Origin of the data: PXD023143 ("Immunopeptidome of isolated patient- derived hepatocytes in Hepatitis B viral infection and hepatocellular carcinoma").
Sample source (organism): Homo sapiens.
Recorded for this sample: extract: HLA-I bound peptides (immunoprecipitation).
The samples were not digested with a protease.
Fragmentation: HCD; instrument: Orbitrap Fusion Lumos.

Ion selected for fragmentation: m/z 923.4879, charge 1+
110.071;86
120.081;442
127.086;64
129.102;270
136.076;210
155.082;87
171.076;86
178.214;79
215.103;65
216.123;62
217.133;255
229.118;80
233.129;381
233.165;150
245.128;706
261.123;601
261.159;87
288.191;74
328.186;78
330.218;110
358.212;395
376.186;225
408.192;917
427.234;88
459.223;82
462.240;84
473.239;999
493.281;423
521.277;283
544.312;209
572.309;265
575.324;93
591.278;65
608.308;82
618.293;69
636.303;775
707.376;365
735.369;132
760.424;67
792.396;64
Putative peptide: YPFIDVGL - 0.99
Modified residues: none
Theoretical neutral mass: 922.4800 Da
Precursor mass error: +0.7 ppm
Intensity explained: 85%
Cleavages seen: 7 of 7
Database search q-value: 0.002
Protein's organism: Homo sapiens
Measured neutral mass: 922.481 Da
Stretches of unproven order: none
Labelled peaks:
110.071;86 "unknown"
120.081;442 "imm(F)"
127.086;64 "unknown"
129.102;270 "unknown"
136.076;210 "imm(Y)"
155.082;87 "unknown"
171.076;86 "unknown"
178.214;79 "unknown"
215.103;65 "int DV"
216.123;62 "unknown"
217.133;255 "int PF-CO"
229.118;80 "int ID"
233.129;381 "a2+"
233.165;150 "int FI-CO"
245.128;706 "int PF"
261.123;601 "b2+"
261.159;87 "int FI"
288.191;74 "y3+"
328.186;78 "int IDV"
330.218;110 "unknown"
358.212;395 "int PFI"
376.186;225 "int FID"
408.192;917 "b3+"
427.234;88 "unknown"
459.223;82 "unknown"
462.240;84 "unknown"
473.239;999 "int PFID"
493.281;423 "a4+"
521.277;283 "b4+"
544.312;209 "unknown"
572.309;265 "int PFIDV"
575.324;93 "unknown"
591.278;65 "unknown"
608.308;82 "a5+"
618.293;69 "b5-H2O+"
636.303;775 "b5+"
707.376;365 "a6+"
735.369;132 "b6+"
760.424;67 "y7+"
792.396;64 "b7+"